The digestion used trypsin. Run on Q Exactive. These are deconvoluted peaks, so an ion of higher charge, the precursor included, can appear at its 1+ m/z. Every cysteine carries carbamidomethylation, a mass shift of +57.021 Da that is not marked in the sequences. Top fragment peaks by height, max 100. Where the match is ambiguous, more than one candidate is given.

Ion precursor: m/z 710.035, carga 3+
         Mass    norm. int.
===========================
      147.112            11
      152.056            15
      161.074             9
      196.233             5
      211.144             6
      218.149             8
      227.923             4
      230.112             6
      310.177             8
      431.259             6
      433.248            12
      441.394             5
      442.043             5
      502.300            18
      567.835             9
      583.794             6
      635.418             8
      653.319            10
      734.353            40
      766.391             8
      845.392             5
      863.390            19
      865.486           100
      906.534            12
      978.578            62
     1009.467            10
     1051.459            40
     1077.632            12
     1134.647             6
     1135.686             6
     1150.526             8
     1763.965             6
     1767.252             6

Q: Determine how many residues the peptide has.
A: 19 amino acid residues.

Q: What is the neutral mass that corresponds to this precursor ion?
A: The calculation (m/z − 1.00728) × 3 returns 2127.083 Da.

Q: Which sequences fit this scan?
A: RPQLQLEIVGMEGMDNVAK
Certainty: confident, 99%
Alternatives: none found

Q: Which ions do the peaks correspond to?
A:
| m/z | ion |
|---|---|
| 147.11 | y1 |
| 218.15 | y2 |
| 431.26 | y4 |
| 433.25 | b7²⁺ |
| 567.84 | b10²⁺ |
| 734.35 | y7 |
| 845.39 | y8-H2O |
| 863.39 | y8 |
| 865.49 | b7 |
| 978.58 | b8 |
| 1051.46 | y10 |
| 1077.63 | b9 |
| 1134.65 | b10 |
| 1150.53 | y11 |

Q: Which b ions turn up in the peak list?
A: b7, b8, b9 and b10.

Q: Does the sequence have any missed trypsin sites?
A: None were missed.